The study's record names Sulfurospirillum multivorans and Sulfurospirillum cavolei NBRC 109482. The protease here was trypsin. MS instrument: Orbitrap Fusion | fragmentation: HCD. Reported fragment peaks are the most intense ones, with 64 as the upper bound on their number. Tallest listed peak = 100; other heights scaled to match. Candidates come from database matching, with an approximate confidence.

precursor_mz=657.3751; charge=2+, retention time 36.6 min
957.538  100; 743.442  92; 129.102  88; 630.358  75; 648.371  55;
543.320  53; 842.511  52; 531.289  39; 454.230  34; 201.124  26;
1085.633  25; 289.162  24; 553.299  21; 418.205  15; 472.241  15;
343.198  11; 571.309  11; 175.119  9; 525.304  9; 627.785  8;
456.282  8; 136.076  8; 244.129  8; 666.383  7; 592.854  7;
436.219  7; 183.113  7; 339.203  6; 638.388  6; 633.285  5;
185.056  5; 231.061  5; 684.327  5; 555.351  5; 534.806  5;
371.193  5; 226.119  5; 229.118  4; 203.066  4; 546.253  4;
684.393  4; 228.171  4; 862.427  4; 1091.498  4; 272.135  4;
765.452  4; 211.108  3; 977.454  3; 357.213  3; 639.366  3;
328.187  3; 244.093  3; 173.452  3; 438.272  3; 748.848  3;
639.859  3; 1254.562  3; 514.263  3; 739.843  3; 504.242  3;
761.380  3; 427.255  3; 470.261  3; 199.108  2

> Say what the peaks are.
175.12: y1 +R, 289.16: y2 +N, 418.21: y3 +E, 531.29: y4 +L, 630.36: y5 +V, 743.44: y6 +I, 842.51: y7 +V, 957.54: y8 +D, 1085.63: y9 +K, 543.32: y9++, 592.85: y10++ +V, 229.12: b2 +EV, 357.21: b3 +K, 472.24: b4 +D, 571.31: b5 +V, 684.39: b6 +I, 272.14: y2-NH3, 514.26: y4-NH3, 534.81: y9-NH3++, 211.11: b2-H2O, 339.20: b3-H2O, 454.23: b4-H2O, 553.30: b5-H2O, 666.38: b6-H2O, 765.45: b7-H2O, 201.12: a2, 648.37: precursor-H2O++, 228.17: internal VK, 244.09: internal EN, 244.13: internal KD, 328.19: internal DVI, 343.20: internal VKD, 427.26: internal DVIV, 456.28: internal KDVI

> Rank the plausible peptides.
1) EVKDVIVLENR (0.99)

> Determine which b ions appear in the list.
b2, b3, b4, b5 and b6.

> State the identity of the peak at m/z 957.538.
m/z 957.538 is y8: the last 8 residues (DVIVLENR), charge 1+.

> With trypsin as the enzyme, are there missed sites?
1, namely after K3.